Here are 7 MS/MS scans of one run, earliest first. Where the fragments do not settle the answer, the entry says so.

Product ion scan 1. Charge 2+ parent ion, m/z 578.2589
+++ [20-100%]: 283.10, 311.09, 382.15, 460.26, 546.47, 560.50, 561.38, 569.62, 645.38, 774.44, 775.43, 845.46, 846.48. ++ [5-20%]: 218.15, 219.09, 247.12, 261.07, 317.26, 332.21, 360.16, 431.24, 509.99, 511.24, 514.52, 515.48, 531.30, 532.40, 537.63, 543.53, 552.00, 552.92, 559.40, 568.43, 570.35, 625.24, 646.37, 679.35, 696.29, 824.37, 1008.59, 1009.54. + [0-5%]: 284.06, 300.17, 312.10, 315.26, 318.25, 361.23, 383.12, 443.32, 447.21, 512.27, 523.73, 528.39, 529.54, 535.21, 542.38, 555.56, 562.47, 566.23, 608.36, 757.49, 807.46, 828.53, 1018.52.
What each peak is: y2 (218.15) | a2 (283.10) | b2 (311.09) | y3-17 (315.26) | y3 (332.21) | b3 (382.15) | b3 13C (383.12) | y4-17 (443.32) | y4 (460.26) | b4 (511.24) | b4 13C (512.27) | y5 (531.30) | y5 13C (532.40) | p-18^2 (569.62) | b5 (625.24) | y6 (645.38) | y6 13C (646.37) | b6-17 (679.35) | b6 (696.29) | y7 (774.44) | y7 13C (775.43) | b7 (824.37) | y8 (845.46) | y8 13C (846.48) | y9 (1008.59) | b9 (1009.54)
Candidates:
1. M[+15.9949]YAENAQNAK (prob. 0.99)
Precursor mass error: +0.5 ppm | Share of listed intensity explained: 60% | Bonds covered: 9 of 9 | Taxon: Butyrivibrio fibrisolvens

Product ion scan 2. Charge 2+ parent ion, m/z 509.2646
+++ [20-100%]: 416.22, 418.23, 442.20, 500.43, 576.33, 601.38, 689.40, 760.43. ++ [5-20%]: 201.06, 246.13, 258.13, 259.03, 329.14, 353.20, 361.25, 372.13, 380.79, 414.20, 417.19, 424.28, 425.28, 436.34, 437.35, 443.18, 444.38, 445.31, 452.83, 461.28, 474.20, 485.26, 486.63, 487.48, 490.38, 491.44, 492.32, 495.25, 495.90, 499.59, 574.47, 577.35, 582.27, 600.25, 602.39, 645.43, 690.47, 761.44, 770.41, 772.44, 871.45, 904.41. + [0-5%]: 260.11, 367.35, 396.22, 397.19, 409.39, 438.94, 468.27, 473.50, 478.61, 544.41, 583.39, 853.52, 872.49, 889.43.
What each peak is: y2 (246.13) | b3 (258.13) | b4 (329.14) | y3 (361.25) | y8^2 (380.79) | a5 (414.20) | y4 (418.23) | b5-18 (424.28) | b5 (442.20) | b5 13C (443.18) | y9^2 (445.31) | a6 (485.26) | b6-18 (495.25) | p-18^2 (500.43) | y6 (576.33) | y6 13C (577.35) | b7-18 (582.27) | b7 (600.25) | y7 (689.40) | y7 13C (690.47) | y8 (760.43) | y8 13C (761.44) | b9 (772.44) | b10 (871.45) | y9 (889.43)
Candidates:
1. AGEALASGDVK (prob. 0.99)
Precursor mass error: +0.8 ppm | Share of listed intensity explained: 63% | Bonds covered: 8 of 10 | Taxon: Butyrivibrio fibrisolvens

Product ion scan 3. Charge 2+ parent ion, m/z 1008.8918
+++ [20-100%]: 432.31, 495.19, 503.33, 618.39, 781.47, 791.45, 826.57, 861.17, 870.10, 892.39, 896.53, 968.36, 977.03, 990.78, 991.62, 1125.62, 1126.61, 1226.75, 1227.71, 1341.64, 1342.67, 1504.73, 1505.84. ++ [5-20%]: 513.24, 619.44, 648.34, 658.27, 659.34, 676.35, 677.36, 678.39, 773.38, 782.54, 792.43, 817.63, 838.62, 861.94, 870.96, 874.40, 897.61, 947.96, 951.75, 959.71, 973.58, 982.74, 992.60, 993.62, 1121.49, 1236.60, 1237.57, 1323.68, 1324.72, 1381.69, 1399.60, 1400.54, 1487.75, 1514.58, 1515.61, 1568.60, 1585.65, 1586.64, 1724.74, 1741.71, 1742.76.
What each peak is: y4 (432.31) | b4-18 (495.19) | y5 (503.33) | b4 (513.24) | y6 (618.39) | y6 13C (619.44) | a5 (648.34) | b5-18 (658.27) | b5 (676.35) | b6-18 (773.38) | y7 (781.47) | y7 13C (782.54) | b6 (791.45) | b6 13C (792.43) | y14-18^2 (817.63) | y14^2 (826.57) | y15-18^2 (861.17) | y15^2 (870.10) | b7-18 (874.40) | b7 (892.39) | y8 (896.53) | y8 13C (897.61) | y16^2 (951.75) | b9 (1121.49) | y10 (1125.62) | y10 13C (1126.61) | y11 (1226.75) | y11 13C (1227.71) | b10 (1236.60) | b10 13C (1237.57) | y12-18 (1323.68) | y12-18 13C (1324.72) | y12 (1341.64) | y12 13C (1342.67) | b11 (1399.60) | b11 13C (1400.54) | y13-17 (1487.75) | y13 (1504.73) | y13 13C (1505.84) | b12 (1514.58) | b12 13C (1515.61) | b13-17 (1568.60) | b13 (1585.65) | b15-17 (1724.74) | b15 (1741.71) | b15 13C (1742.76)
Candidates:
1. DYSM[+15.9949]YDTDNDYDAGVTR (prob. 0.99)
Precursor mass error: -0.0 ppm | Share of listed intensity explained: 79% | Bonds covered: 13 of 16 | Taxon: Butyrivibrio fibrisolvens

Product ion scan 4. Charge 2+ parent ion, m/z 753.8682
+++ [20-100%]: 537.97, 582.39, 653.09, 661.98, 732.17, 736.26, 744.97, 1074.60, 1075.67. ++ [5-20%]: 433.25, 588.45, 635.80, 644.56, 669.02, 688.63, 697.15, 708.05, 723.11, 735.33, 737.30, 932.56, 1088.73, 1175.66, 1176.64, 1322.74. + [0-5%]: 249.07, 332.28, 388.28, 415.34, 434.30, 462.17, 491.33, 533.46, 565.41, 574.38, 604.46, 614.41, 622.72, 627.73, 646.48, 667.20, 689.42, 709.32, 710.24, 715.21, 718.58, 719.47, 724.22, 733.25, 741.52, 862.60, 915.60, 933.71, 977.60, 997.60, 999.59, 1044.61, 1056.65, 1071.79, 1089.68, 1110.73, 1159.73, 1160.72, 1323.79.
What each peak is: b3 (332.28) | b4-18 (415.34) | b4 (433.25) | y5 (491.33) | y10^2 (537.97) | y11^2 (588.45) | y6 (604.46) | y12-18^2 (653.09) | y12^2 (661.98) | p-18^2 (744.97) | y8 (862.60) | y9 (977.60) | y10 (1074.60) | y10 13C (1075.67) | y11 (1175.66) | y11 13C (1176.64) | y12 (1322.74) | y12 13C (1323.79)
Candidates:
1. IAFTPDEEIGEGTK (prob. 0.99)
Precursor mass error: -2.1 ppm | Share of listed intensity explained: 54% | Bonds covered: 7 of 13 | Taxon: Butyrivibrio fibrisolvens

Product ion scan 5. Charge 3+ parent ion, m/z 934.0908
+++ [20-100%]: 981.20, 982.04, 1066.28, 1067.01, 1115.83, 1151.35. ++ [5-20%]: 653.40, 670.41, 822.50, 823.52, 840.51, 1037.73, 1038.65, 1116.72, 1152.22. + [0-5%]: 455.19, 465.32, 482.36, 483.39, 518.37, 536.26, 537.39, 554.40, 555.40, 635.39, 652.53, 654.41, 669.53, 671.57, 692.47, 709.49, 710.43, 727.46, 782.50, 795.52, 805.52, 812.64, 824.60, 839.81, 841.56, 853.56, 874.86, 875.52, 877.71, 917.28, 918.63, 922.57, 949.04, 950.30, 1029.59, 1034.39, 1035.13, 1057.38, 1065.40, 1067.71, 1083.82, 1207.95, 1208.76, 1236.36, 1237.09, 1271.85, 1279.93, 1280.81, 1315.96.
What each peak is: b6-18 (482.36) | b8-17 (653.40) | b8-17 13C (654.41) | b8 (670.41) | b8 13C (671.57) | b9-17 (710.43) | y24^3 (805.52) | b10-17 (823.52) | b10-17 13C (824.60) | b10 (840.51) | b10 13C (841.56) | y26^3 (853.56) | y17^2 (874.86) | y19^2 (981.20) | y20^2 (1037.73) | y21^2 (1066.28) | y22^2 (1115.83) | y23^2 (1151.35) | y25^2 (1236.36)
Candidates:
1. GNASGLAVGLPDGQM[+15.9949]GNSEVGHMNMGAGR (prob. 0.70)
2. GNASGLAVGLPDGQMGNSEVGHM[+15.9949]NMGAGR (prob. 0.10)
3. GNASGLAVGLPDGQMGNSEVGHMNM[+15.9949]GAGR (prob. 0.10)
These differ only in where the modification sits.
Taxon: Butyrivibrio fibrisolvens

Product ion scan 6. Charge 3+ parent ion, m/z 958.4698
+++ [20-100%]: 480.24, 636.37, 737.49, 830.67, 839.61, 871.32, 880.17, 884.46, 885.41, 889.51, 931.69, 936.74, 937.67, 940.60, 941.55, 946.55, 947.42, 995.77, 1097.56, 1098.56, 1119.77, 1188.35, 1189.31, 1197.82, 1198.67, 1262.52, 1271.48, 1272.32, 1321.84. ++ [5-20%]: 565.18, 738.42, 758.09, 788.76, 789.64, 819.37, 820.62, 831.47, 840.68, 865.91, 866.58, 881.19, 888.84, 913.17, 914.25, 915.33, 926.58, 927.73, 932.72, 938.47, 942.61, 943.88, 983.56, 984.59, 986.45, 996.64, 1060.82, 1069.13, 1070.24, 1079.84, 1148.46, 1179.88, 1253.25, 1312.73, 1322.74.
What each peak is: y4 (480.24) | y6 (636.37) | y7 (737.49) | y7 13C (738.42) | b8 (819.37) | b16-18^2 (830.67) | b16^2 (839.61) | b17-18^2 (880.17) | y8 (884.46) | y8 13C (885.41) | y9 (983.56) | b10-18 or b19-18^2 (986.45) | b19^2 (995.77) | b20^2 (1069.13) | y10 (1097.56) | y10 13C (1098.56) | b21^2 (1119.77) | b23^2 (1197.82) | b24^2 (1271.48) | b25-18^2 (1312.73) | b25^2 (1321.84)
Candidates:
1. AGLEGYEVGKNTELDTVNVM[+15.9949]TGVFTGR (prob. 0.90)
Precursor mass error: -1.3 ppm | Share of listed intensity explained: 46% | Bonds covered: 10 of 26 | Taxon: Butyrivibrio fibrisolvens

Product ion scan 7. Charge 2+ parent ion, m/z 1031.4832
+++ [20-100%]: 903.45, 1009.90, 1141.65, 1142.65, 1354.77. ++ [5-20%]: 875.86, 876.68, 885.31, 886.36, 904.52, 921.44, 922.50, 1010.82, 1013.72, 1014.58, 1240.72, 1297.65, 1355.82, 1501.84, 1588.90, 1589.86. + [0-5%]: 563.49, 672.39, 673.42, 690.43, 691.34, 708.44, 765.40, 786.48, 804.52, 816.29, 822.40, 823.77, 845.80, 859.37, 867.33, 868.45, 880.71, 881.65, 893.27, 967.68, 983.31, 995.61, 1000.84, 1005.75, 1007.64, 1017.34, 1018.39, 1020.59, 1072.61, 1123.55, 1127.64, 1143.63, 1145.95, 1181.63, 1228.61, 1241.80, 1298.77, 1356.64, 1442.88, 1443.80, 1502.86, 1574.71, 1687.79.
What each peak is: b7-18 (690.43) | b7 (708.44) | b8 (765.40) | b9-18 (804.52) | b9 (822.40) | y7 (881.65) | b10-18 (903.45) | b10-18 13C (904.52) | b10 (921.44) | b10 13C (922.50) | y9 (1141.65) | y9 13C (1142.65) | b12 (1181.63) | y10 (1240.72) | y10 13C (1241.80) | y11 (1297.65) | y11 13C (1298.77) | y12 (1354.77) | y12 13C (1355.82) | y13 (1501.84) | y13 13C (1502.86) | b15 (1574.71) | y14 (1588.90) | y14 13C (1589.86) | b16 (1687.79)
Candidates:
1. DEGATSFGGVPYTYEILDK (prob. 0.99)
Precursor mass error: -2.9 ppm | Share of listed intensity explained: 65% | Bonds covered: 9 of 18 | Taxon: Butyrivibrio fibrisolvens

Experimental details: Cell pellets sonicated, proteins separated by SDS-PAGE with in-gel digestion, or S-Trap plus basic pH reversed-phase fractionation for pairwise pellets; supernatants enriched with StrataClean beads then gel. C18 nanoLC, CID data-dependent MS/MS on LTQ Orbitrap, Velos Pro or Elite. Sample conditions: medium: YCFA medium. Protein digestion was performed with trypsin. Fragmentation by CID. Fragments were measured at unit resolution, so match them within 0.5 m/z.